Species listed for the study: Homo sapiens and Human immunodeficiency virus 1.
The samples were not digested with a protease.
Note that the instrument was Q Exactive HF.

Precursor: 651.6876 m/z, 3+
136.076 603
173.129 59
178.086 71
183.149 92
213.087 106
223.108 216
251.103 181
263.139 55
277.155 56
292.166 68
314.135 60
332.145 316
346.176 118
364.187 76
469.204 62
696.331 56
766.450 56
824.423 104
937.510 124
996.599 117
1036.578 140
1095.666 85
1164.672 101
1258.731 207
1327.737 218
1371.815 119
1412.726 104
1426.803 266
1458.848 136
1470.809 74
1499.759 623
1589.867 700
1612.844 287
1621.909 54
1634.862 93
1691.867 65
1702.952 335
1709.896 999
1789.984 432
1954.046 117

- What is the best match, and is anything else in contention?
  YSIYVYKVLKQVHPDT
ID confidence: 99%

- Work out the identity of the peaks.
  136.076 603 imm. Y
173.129 59 ?
178.086 71 ?
183.149 92 ?
213.087 106 int PD
223.108 216 a2
251.103 181 b2
263.139 55 int YV
277.155 56 int IY
292.166 68 int YK
314.135 60 y3-H2O
332.145 316 y3
346.176 118 b3-H2O
364.187 76 b3
469.204 62 y4
696.331 56 y6
766.450 56 ?
824.423 104 y7
937.510 124 y8
996.599 117 ?
1036.578 140 y9
1095.666 85 ?
1164.672 101 y10
1258.731 207 ?
1327.737 218 y11
1371.815 119 ?
1412.726 104 ?
1426.803 266 y12
1458.848 136 ?
1470.809 74 ?
1499.759 623 ?
1589.867 700 y13
1612.844 287 ?
1621.909 54 b13
1634.862 93 ?
1691.867 65 ?
1702.952 335 y14
1709.896 999 ?
1789.984 432 y15
1954.046 117 ?
Likely co-fragmented peptide: GGEPLSYTRFSLARQVDG (3+, m/z 651.67): 1412.726 = y12, 1499.759 = y13, 1612.844 = y14, 1709.896 = y15